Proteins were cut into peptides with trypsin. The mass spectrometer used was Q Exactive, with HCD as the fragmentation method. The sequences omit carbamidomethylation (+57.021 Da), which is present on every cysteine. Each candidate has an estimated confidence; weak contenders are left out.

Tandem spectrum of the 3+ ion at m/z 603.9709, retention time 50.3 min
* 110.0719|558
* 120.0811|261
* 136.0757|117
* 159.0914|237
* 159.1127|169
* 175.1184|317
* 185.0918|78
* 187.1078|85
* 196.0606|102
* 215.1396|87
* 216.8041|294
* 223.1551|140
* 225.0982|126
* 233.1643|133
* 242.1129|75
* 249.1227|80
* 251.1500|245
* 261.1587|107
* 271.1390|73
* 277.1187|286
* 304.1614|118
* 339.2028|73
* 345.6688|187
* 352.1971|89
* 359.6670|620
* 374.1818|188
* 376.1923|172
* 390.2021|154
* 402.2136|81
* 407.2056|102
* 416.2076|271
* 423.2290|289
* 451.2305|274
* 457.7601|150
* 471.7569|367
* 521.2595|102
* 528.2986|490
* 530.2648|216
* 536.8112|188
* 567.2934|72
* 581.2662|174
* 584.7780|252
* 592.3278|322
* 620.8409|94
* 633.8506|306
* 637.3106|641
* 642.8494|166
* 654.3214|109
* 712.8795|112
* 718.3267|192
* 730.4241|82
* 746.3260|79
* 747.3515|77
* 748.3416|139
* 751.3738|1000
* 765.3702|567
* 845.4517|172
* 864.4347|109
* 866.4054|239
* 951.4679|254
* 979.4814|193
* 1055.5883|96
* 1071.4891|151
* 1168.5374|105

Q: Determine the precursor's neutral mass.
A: Neutral mass = 3 × (m/z − 1.00728) = 1808.891 Da.

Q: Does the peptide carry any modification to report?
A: No reportable modification.

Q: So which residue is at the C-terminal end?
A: Arginine (R)

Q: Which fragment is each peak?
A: 751.3738 y7 | 359.6670 b6++ | 110.0719 Imm-H | 175.1184 y1 | 416.2076 b7++ | 120.0811 Imm-F | 866.4054 y8 | 530.2648 b9++ | 979.4814 y9 | 718.3267 b6 | 581.2662 b5 | 376.1923 y7++ | 225.0982 b2 | 654.3214 y6 | 407.2056 b7-H2O++ | 521.2595 b9-H2O++ | 567.2934 y5

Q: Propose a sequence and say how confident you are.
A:
  HSQLDHLLDPSSFTGR (very strong)

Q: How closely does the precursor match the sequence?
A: Using the theoretical m/z of 603.9675, one obtains an error of +5.7 ppm.